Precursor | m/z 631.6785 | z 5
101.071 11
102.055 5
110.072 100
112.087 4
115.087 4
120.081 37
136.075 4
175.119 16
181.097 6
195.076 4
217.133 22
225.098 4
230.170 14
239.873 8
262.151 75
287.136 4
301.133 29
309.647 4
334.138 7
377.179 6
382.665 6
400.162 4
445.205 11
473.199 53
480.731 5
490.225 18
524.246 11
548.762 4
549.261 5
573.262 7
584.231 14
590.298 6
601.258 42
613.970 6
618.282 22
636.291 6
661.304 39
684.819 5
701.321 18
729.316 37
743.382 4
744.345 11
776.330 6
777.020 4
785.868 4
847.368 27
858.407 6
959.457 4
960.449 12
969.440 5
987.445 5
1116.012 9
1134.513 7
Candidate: [+229.1629]-Y[+79.9663]QQPFEDFRIS[+79.9663]QEHLADHFDSR
Confidence: firm
Lower-ranked matches: none in contention
Modifications: a TMT 6/10/11-plex tag on the N-terminus, phosphorylation on Y1 and phosphorylation on S11; Elemental formula: C131[13C]4H195N36[15N]O47P2; Monoisotopic mass: 3153.3586 Da; Share of listed intensity explained: 74%; Bond coverage: 13 of 21; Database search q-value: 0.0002; Taxon: Homo sapiens; Residues whose order the peaks leave open: P4-D7, F8-E13
Peaks accounted for:
101.071,Q immonium
102.055,E immonium
110.072,H immonium
112.087,R-NH3 immonium
120.081,F immonium
136.075,Y immonium
175.119,y1
230.170,intact tag
262.151,y2
377.179,y3
400.162,int DHF
445.205,a1
473.199,b1
480.731,y8++
524.246,y4
549.261,y9++
573.262,a2
584.231,b2-NH3
601.258,b2
661.304,y5
701.321,a3
729.316,b3
776.330,y6
847.368,y7
960.449,y8
969.440,y15++
1116.012,y18-H3PO4++

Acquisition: Species of origin: Homo sapiens. Proteins were cut into peptides with trypsin. Peptides were fragmented with HCD and the spectra were recorded on Q Exactive.